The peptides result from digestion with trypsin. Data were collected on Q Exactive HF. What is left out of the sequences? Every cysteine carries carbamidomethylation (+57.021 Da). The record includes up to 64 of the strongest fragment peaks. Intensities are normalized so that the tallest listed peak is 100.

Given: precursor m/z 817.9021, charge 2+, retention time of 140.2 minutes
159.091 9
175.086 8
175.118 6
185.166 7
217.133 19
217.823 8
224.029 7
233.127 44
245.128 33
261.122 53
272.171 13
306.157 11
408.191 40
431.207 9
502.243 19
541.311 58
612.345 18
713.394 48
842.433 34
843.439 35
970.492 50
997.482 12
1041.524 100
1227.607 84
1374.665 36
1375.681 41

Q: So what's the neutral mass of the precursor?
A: It comes to 1633.790 Da, via (m/z − 1.00728) × 2.

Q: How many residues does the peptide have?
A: It has 14 residues.

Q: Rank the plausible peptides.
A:
* YPFWAQETAPATPR 0.99

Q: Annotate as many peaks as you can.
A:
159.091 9 imm. W
175.086 8 ?
175.118 6 y1
185.166 7 ?
217.133 19 int(PF-CO)
217.823 8 ?
224.029 7 ?
233.127 44 a2
245.128 33 int(PF)
261.122 53 b2
272.171 13 y2
306.157 11 ?
408.191 40 b3
431.207 9 int(PFW)
502.243 19 int(PFWA)
541.311 58 y5
612.345 18 y6
713.394 48 y7
842.433 34 y8
843.439 35 y8 13C
970.492 50 y9
997.482 12 ?
1041.524 100 y10
1227.607 84 y11
1374.665 36 y12
1375.681 41 ?